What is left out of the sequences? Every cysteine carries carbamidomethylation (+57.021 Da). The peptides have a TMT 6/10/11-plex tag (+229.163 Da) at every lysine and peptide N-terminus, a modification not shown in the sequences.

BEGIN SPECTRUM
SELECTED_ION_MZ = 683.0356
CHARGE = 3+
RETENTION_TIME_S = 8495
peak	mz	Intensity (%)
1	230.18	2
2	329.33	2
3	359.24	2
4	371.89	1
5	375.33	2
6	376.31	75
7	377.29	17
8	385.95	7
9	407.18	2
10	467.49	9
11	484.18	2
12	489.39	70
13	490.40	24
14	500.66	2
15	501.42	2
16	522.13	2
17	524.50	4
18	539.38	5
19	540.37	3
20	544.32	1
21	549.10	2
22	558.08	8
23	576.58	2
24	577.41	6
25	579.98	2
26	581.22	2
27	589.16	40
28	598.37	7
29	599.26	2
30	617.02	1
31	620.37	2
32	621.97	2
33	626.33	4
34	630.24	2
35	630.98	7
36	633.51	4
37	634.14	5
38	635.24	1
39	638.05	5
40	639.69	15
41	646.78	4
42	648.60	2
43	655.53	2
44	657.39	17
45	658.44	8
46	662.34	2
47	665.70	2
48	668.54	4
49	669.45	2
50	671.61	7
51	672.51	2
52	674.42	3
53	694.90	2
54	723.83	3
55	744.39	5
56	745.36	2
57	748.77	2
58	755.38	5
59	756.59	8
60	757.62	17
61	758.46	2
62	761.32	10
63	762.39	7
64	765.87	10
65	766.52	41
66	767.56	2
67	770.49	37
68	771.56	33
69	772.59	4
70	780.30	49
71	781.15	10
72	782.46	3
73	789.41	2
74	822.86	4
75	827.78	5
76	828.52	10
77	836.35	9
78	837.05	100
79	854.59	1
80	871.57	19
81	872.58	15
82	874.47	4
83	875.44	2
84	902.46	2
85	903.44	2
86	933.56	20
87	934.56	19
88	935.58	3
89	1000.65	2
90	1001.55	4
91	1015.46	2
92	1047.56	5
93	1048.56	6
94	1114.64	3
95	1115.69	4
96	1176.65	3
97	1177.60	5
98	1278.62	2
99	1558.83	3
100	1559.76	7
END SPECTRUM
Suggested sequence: GPCIIYNEDN(-17.03)GIIK (prob. 70%)
Interpreted peaks: 376.31 y(1), 489.39 y(2), 780.30 b(12) 2+, 589.16 b(8) 2+, 770.49 b(5), 490.40 y(2) isotope, 933.56 b(6), 871.57 y(6), 657.39 b(4), 377.29 y(1) isotope, 639.69 y(9) 2+, 836.35 b(13) 2+, 467.49 b(6) 2+, 658.44 b(4) isotope, 558.08 y(8) 2+, 756.59 y(5), 1047.56 b(7), 524.50 b(7) 2+, 1114.64 y(8), 1176.65 b(8), 1558.83 b(12), 579.98 b(8)-H2O 2+, 1000.65 y(7), 544.32 b(3)

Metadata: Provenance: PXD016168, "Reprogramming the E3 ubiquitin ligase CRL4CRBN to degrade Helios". The biological source of the sample is Homo sapiens. Recorded for this sample: run type: fraction series; strain: Jurkat; material: cells; health: T-cell acute lymphoblastic leukemia cell line; time: 4 hours; tmt channels: vehicle (DMSO) x3, ALV1 1 µM, ALV2 1 µM; fraction: 22. Digest: trypsin. The mass spectrometer used was Orbitrap Fusion Lumos, with CID as the fragmentation method. MS2 resolution: low (0.5 m/z tolerance).